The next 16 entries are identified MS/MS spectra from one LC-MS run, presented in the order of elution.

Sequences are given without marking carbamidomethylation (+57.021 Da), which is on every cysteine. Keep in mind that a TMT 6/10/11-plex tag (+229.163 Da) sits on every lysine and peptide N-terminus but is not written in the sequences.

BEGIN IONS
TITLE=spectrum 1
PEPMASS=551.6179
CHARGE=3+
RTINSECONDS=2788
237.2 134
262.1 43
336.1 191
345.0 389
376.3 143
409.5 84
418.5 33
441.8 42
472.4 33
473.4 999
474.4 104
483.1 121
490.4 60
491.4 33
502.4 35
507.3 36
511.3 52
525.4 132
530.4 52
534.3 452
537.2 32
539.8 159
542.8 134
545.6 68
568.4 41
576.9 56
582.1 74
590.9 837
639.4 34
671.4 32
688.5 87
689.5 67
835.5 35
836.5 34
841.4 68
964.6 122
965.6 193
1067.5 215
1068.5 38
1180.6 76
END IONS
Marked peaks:
* 376.3 = y1 +K
* 473.4 = y2 +P
* 237.2 = y2^2
* 1067.5 = b7
* 534.3 = b7^2
* 1180.6 = b8 +L
* 590.9 = b8^2
* 639.4 = b9^2 +P
* 568.4 = y3-18
* 525.4 = b7-18^2
* 474.4 = y2 13C
* 1068.5 = b7 13C
Leading candidate: VM(ox)CDSNDLPK [0.90]
Modifications: oxidation on M2; Cleavages seen: 3 of 9

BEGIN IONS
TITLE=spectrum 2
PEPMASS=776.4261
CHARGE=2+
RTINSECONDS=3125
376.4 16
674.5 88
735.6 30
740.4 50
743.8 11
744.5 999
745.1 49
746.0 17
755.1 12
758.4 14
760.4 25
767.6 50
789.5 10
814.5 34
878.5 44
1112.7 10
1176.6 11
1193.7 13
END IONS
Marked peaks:
* 376.4 = y1 +K
* 674.5 = y4 +ANL
* 878.5 = b6
* 767.6 = precursor-18^2
Leading candidate: EGSM(ox)IDANLK [0.90]
Modifications: oxidation on M4; Cleavages seen: 2 of 9

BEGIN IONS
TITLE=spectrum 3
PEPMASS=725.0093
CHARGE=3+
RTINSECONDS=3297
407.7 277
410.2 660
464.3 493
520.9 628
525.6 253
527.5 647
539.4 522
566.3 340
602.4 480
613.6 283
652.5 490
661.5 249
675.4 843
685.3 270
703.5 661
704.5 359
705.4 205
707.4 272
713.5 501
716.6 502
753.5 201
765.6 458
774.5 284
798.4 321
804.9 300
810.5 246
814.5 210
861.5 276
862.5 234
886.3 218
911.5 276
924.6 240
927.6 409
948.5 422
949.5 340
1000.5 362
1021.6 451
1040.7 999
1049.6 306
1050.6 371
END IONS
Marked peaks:
* 566.3 = y4
* 703.5 = y5 +H
* 774.5 = y6 +A
* 861.5 = y7 +S
* 948.5 = y8 +S
* 1049.6 = y9 +T
* 525.6 = y9^2
* 753.5 = b4
* 810.5 = b5 +G
* 924.6 = b6 +N
* 613.6 = b9^2 +EAT
* 886.3 = b14^2
* 685.3 = y5-18
* 704.5 = y5 13C
Leading candidate: WSSYGNEATSSAHYVER [0.99]
Modifications: only the fixed ones; Cleavages seen: 10 of 16

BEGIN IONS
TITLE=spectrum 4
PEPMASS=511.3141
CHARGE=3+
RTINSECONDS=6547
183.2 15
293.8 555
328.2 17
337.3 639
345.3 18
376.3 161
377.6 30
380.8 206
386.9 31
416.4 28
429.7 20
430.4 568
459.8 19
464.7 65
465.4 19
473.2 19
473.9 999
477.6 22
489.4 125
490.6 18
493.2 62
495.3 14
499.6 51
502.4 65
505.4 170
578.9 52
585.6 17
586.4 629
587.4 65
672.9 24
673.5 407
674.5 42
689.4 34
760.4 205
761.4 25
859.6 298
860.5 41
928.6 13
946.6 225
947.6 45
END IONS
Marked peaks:
* 376.3 = y1 +K
* 489.4 = y2 +L
* 586.4 = y3 +P
* 293.8 = y3^2
* 673.5 = y4 +S
* 337.3 = y4^2
* 386.9 = y5^2 +V
* 689.4 = b4
* 760.4 = b5 +A
* 380.8 = b5^2
* 859.6 = b6 +V
* 430.4 = b6^2
* 946.6 = b7 +S
* 473.9 = b7^2
* 578.9 = b9^2 +PL
* 464.7 = b7-18^2
* 416.4 = a2
* 505.4 = precursor-18^3
* 490.6 = y2 13C
* 587.4 = y3 13C
* 674.5 = y4 13C
* 761.4 = b5 13C
* 860.5 = b6 13C
* 947.6 = b7 13C
Leading candidate: TLMNAVSPLK [0.99]
Modifications: only the fixed ones; Cleavages seen: 6 of 9

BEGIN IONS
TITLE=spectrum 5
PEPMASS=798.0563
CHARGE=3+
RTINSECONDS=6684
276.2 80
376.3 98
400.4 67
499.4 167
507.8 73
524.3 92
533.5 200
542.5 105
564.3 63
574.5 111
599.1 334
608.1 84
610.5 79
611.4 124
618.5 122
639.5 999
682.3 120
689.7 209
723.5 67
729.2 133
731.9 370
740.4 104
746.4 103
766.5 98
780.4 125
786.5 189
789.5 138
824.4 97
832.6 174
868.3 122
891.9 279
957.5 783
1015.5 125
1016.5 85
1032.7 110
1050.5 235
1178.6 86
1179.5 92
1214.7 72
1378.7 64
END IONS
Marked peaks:
* 276.2 = y2 +TR
* 524.3 = y4 +TM(ox)
* 611.4 = y5 +S
* 740.4 = y6 +E
* 868.3 = y7 +Q
* 1015.5 = y8 +F
* 1178.6 = y9 +Y
* 1378.7 = y11 +SL
* 507.8 = b9^2
* 1214.7 = b11 +SL
* 608.1 = b11^2
* 891.9 = b15^2
* 723.5 = y6-17
* 542.5 = b10-18^2
* 599.1 = b11-18^2
* 689.7 = b12^2 or y11^2
* 1016.5 = y8 13C
Leading candidate: GPGAACGLTSLYFQESTM(ox)TR [0.90]
Modifications: oxidation on M18; Cleavages seen: 8 of 19

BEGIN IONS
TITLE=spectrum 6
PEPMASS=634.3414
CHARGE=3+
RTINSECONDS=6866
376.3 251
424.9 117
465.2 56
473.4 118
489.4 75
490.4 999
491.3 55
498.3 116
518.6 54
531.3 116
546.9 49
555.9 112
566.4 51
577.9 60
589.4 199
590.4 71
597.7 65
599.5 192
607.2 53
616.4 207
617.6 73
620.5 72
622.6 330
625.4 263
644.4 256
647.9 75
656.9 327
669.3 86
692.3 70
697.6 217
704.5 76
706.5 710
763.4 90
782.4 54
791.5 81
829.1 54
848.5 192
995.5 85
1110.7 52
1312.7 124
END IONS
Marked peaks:
* 376.3 = y1 +K
* 490.4 = y2 +N
* 589.4 = y3 +V
* 704.5 = y4 +D
* 791.5 = y5 +S
* 531.3 = b3 +TSL
* 644.4 = b4 +I
* 848.5 = b6 +GM(ox)
* 424.9 = b6^2
* 995.5 = b7 +F
* 498.3 = b7^2
* 1110.7 = b8 +D
* 555.9 = b8^2
* 599.5 = b9^2 +S
* 1312.7 = b10 +D
* 656.9 = b10^2
* 706.5 = b11^2 +V
* 763.4 = b12^2 +N
* 473.4 = y2-17
* 620.5 = y9-18^2
* 489.4 = b7-18^2
* 546.9 = b8-18^2
* 647.9 = b10-18^2
* 697.6 = b11-18^2
* 616.4 = a4
* 491.3 = y2 13C
Leading candidate: TSLIGM(ox)FDSDVNK [0.99]
Modifications: oxidation on M6; Cleavages seen: 9 of 12

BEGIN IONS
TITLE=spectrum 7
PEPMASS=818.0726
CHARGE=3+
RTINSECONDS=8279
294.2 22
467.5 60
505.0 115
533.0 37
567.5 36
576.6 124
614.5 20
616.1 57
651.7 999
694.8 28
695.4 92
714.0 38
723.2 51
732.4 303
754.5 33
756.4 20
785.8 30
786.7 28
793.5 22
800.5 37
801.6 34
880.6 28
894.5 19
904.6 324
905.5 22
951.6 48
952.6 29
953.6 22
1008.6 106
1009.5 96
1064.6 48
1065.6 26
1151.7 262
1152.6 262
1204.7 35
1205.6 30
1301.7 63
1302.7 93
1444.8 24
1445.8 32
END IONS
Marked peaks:
* 1008.6 = y8
* 505.0 = y8^2
* 1204.7 = y10 +PV
* 1301.7 = y11 +P
* 651.7 = y11^2
* 793.5 = b5
* 894.5 = b6 +T
* 951.6 = b7 +G
* 1064.6 = b8 +L
* 1151.7 = b9 +S
* 576.6 = b9^2
* 1444.8 = b12 +PPV
* 723.2 = b12^2
* 616.1 = b10-18^2
* 714.0 = b12-18^2
* 952.6 = b7 13C
* 1065.6 = b8 13C
* 1205.6 = y10 13C
Leading candidate: EAEAYTGLSPPVPSFNCEVR [0.90]
Modifications: only the fixed ones; Cleavages seen: 7 of 19

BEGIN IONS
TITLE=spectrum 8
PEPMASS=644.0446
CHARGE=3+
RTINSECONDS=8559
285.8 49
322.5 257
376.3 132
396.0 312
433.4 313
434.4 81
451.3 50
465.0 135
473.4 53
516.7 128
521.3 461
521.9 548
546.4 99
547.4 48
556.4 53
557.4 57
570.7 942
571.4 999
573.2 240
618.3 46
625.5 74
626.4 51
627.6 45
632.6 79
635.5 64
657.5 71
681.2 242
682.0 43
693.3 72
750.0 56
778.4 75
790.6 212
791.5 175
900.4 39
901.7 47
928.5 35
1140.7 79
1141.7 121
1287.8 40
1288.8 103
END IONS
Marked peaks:
* 376.3 = y1 +K
* 433.4 = y2 +G
* 546.4 = y3 +L
* 322.5 = y4^2 +P
* 790.6 = y5 +F
* 396.0 = y5^2
* 928.5 = b6
* 465.0 = b6^2
* 521.3 = b7^2 +L
* 1140.7 = b8 +V
* 570.7 = b8^2
* 1287.8 = b9 +F
* 625.5 = y4-18
* 635.5 = b9-18^2
* 434.4 = y2 13C
* 547.4 = y3 13C
Leading candidate: NQQAEQLVFPLGK [0.99]
Modifications: only the fixed ones; Cleavages seen: 7 of 12

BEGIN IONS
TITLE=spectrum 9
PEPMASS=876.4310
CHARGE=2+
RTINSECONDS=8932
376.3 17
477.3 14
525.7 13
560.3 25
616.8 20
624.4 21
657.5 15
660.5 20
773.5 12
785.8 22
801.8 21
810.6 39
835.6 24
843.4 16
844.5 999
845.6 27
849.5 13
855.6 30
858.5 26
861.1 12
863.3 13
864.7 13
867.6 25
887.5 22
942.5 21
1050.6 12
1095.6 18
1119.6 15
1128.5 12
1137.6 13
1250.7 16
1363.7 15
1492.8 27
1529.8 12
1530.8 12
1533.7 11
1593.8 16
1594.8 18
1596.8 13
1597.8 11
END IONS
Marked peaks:
* 624.4 = y3 +FTK
* 810.6 = y4 +W
* 942.5 = b5
* 1128.5 = b6 +W
* 867.6 = precursor-18^2
Leading candidate: EM(ox)CFEWFTK [0.90]
Modifications: oxidation on M2; Cleavages seen: 2 of 8

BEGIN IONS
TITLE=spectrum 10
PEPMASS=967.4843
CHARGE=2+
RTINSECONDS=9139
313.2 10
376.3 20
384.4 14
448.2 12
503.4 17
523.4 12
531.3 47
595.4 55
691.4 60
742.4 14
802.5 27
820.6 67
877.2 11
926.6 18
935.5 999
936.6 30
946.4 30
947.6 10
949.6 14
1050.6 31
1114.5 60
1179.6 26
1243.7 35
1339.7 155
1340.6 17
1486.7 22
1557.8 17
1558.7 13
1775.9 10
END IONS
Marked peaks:
* 376.3 = y1 +K
* 523.4 = y2 +F
* 691.4 = y4 +PA
* 820.6 = y5 +E
* 935.5 = y6 +D
* 1339.7 = y9 +PCF
* 1486.7 = y10 +F
* 1557.8 = y11 +A
* 595.4 = b3 +M(ox)AF
* 1114.5 = b7
* 1243.7 = b8 +E
* 1340.6 = b9 +P
* 1558.7 = b11 +AF
* 802.5 = y5-18
* 936.6 = y6 13C
Leading candidate: M(ox)AFPCFDEPAFK [0.99]
Modifications: oxidation on M1; Cleavages seen: 9 of 11

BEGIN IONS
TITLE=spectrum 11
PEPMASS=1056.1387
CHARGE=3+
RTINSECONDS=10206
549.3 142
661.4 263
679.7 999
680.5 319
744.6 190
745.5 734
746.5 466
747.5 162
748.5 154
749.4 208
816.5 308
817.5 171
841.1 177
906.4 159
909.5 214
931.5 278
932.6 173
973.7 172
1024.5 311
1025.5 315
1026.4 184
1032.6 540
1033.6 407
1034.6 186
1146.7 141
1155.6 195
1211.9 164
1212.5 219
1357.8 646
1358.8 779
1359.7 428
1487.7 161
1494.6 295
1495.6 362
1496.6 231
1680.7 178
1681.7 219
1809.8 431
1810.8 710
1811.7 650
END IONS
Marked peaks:
* 549.3 = y5
* 745.5 = y7 +PV
* 816.5 = y8 +A
* 931.5 = y9 +D
* 1032.6 = y10 +T
* 1357.8 = y13 +PDI
* 679.7 = y13^2
* 749.4 = b5
* 909.5 = b6 +C
* 1024.5 = b7 +D
* 1494.6 = b11
* 1680.7 = b12 +W
* 841.1 = b12^2
* 1809.8 = b13 +E
* 1211.9 = b19^2
* 1487.7 = b25-18^2
* 817.5 = y8 13C
* 932.6 = y9 13C
* 1033.6 = y10 13C
* 1681.7 = b12 13C
Leading candidate: GEDAFCDPEDEWEPDITDAPVSSLSR [0.90]
Modifications: only the fixed ones; Cleavages seen: 11 of 25

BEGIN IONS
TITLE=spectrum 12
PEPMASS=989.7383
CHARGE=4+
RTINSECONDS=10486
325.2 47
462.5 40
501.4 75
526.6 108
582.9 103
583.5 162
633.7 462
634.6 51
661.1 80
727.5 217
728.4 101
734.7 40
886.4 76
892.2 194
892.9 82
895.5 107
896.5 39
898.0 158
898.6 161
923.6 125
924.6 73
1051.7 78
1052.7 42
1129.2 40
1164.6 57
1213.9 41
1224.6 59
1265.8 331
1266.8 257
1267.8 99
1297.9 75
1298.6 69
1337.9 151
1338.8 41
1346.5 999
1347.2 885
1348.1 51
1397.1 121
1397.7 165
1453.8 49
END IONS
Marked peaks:
* 895.5 = y9
* 1224.6 = y13
* 1297.9 = y26^2
* 1346.5 = y27^2 +P
* 1397.1 = y28^2 +T
* 501.4 = b3 +SLA
* 727.5 = b5 +PE
* 923.6 = b7 +PV
* 462.5 = b7^2
* 1051.7 = b8 +Q
* 526.6 = b8^2
* 1164.6 = b9 +I
* 582.9 = b9^2
* 1265.8 = b10 +T
* 633.7 = b10^2
* 728.4 = b5 13C
* 896.5 = y9 13C
* 924.6 = b7 13C
* 1052.7 = b8 13C
* 1266.8 = b10 13C
Leading candidate: SLAPEPVQITPPAPSAQQSWAQAFGGSQGNSNSSSSR [0.90]
Modifications: only the fixed ones; Cleavages seen: 9 of 36

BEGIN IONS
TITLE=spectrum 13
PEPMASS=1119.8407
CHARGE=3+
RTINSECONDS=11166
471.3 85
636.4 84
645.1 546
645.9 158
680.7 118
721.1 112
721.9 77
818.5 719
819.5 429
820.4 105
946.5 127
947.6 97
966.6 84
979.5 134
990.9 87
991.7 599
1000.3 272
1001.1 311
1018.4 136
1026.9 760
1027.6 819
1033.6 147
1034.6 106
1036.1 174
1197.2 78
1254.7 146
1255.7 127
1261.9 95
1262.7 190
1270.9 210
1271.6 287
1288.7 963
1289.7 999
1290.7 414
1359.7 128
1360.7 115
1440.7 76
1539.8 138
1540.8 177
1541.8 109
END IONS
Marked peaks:
* 818.5 = y7
* 946.5 = y9 +GA
* 1033.6 = y10 +S
* 1288.7 = y13 +PGT
* 645.1 = y13^2
* 1359.7 = y14 +A
* 680.7 = y14^2
* 979.5 = b6
* 1254.7 = b8 +FQ
* 1440.7 = b9 +W
* 1539.8 = b10 +V
* 1000.3 = b14^2
* 1270.9 = b21^2
* 1271.6 = y13-17
* 819.5 = y7 13C
* 947.6 = y9 13C
* 1034.6 = y10 13C
* 1255.7 = b8 13C
* 1360.7 = y14 13C
Leading candidate: EQQCGFFQWVDENTAPGTSGAPSWTGDR [0.90]
Modifications: only the fixed ones; Cleavages seen: 9 of 27

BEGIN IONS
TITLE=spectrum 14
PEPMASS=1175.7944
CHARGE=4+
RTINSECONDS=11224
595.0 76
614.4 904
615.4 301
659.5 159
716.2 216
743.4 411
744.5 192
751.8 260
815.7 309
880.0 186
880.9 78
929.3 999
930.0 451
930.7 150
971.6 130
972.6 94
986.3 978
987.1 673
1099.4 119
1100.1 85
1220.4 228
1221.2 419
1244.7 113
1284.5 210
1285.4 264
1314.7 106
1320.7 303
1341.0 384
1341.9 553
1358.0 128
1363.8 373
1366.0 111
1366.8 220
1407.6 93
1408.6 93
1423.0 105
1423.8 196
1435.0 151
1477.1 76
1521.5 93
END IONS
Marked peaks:
* 614.4 = y5
* 743.4 = y6 +E
* 971.6 = y8 +DL
* 1366.0 = y23^2
* 1423.0 = y24^2 +N
* 1423.8 = y37^3
* 595.0 = b9^2
* 659.5 = b10^2 +E
* 716.2 = b11^2 +L
* 751.8 = b12^2 +A
* 815.7 = b13^2 +Q
* 929.3 = b15^2 +QV
* 986.3 = b16^2 +N
* 1220.4 = b20^2
* 1284.5 = b21^2 +Q
* 1341.0 = b22^2 +L
* 1099.4 = b18^2 or b8-18
* 615.4 = y5 13C
* 744.5 = y6 13C
* 972.6 = y8 13C
Leading candidate: SDASREELAELAQQVNPEEIQLGEDEDEDEMDLEPNEVR [0.90]
Modifications: only the fixed ones; Cleavages seen: 14 of 38

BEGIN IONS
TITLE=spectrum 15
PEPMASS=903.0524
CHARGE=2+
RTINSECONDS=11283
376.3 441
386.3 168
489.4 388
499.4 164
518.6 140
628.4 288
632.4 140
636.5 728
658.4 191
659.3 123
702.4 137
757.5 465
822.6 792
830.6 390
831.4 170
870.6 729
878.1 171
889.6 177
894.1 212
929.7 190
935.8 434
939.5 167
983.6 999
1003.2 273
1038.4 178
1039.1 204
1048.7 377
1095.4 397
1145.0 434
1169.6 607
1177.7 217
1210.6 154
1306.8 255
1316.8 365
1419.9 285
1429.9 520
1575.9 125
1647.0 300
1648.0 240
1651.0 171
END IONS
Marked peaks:
* 376.3 = y1 +K
* 489.4 = y2 +I
* 636.5 = y3 +F
* 822.6 = y4 +W
* 935.8 = y5 +L
* 1048.7 = y6 +L
* 1177.7 = y7 +E
* 1306.8 = y8 +E
* 1419.9 = y9 +L
* 386.3 = b2 +GV
* 499.4 = b3 +L
* 628.4 = b4 +E
* 757.5 = b5 +E
* 870.6 = b6 +L
* 983.6 = b7 +L
* 1169.6 = b8 +W
* 1316.8 = b9 +F
* 1429.9 = b10 +I
* 894.1 = precursor-18^2
Leading candidate: GVLEELLWFIK [0.99]
Modifications: only the fixed ones; Cleavages seen: 9 of 10

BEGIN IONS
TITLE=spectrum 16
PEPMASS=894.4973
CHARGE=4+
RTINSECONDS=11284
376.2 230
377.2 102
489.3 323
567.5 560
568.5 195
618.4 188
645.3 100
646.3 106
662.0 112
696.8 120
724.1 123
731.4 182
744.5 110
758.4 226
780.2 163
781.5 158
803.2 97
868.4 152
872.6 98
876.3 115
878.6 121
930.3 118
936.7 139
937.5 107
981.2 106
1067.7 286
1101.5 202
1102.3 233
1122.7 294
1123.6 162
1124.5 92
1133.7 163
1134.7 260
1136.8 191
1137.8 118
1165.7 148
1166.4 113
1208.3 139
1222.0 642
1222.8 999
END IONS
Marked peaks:
* 376.2 = y1 +K
* 489.3 = y2 +L
* 618.4 = y3 +E
* 731.4 = y4 +L
* 878.6 = y5 +F
* 1133.7 = y8 +PSA
* 567.5 = y8^2
* 744.5 = y12^2
* 930.3 = y15^2 +QEN
* 1101.5 = b17^2
* 1136.8 = b18^2 +A
* 1222.0 = b20^2 +GI
Leading candidate: EFMGELWPLLLSAQENIAGIPSAFLELK [0.90]
Modifications: only the fixed ones; Cleavages seen: 10 of 27

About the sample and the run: The sample originates from Homo sapiens. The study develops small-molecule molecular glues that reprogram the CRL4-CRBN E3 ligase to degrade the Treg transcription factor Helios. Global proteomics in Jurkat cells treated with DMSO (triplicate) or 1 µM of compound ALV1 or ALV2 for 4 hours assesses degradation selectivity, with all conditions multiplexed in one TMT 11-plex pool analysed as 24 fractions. Sample conditions: run type: fraction series; strain: Jurkat; material: cells; health: T-cell acute lymphoblastic leukemia cell line; time: 4 hours; tmt channels: vehicle (DMSO) x3, ALV1 1 µM, ALV2 1 µM; fraction: 23. The proteins underwent trypsin digestion. The mass spectrometer used was Orbitrap Fusion Lumos, with CID as the fragmentation method. Expect fragment mass errors of up to 0.5 m/z.